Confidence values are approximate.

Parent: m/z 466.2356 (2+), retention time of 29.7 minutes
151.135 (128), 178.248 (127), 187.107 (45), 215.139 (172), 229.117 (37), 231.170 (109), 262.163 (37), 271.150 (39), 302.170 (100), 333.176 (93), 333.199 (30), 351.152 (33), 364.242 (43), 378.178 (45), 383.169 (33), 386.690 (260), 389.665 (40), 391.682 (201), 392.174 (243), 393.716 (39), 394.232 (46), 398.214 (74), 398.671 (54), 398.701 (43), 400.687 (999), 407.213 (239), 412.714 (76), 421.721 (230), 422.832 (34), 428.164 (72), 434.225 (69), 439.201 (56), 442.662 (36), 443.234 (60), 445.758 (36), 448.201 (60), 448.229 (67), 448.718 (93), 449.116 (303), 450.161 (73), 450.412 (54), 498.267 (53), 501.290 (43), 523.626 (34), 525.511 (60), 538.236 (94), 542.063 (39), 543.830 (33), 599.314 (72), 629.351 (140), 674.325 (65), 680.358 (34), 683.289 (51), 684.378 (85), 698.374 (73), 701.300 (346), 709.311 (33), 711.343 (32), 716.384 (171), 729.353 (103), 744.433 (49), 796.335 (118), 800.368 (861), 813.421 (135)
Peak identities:
- 231.170: y(2) +VL
- 394.232: y(3) +Y
- 680.358: y(6) +QGT
- 538.236: b(5)
- 701.300: b(6) +Y
- 351.152: b(6)^2
- 800.368: b(7) +V
- 400.687: b(7)^2
- 683.289: b(6)-H2O
- 391.682: b(7)-H2O^2
- 392.174: b(7)-NH3^2
Ranking:
1) NHQGTYVL - 99%
Calculated monoisotopic mass: 930.4559 Da
Precursor mass error: +0.8 ppm
Share of listed intensity explained: 41%
Backbone bonds with an ion: 4 of 7
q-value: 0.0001
Observed mass: 930.457 Da
Order taken from the database: N1-H2, Q3-T5

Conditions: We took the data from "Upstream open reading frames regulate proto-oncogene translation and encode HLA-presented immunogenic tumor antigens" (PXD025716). Biological source: Homo sapiens. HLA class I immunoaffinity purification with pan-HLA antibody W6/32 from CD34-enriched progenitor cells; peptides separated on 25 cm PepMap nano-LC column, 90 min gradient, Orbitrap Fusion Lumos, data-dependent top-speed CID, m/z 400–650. The peptides under study were measured in the absence of a protease digestion step. The data were collected using CID fragmentation.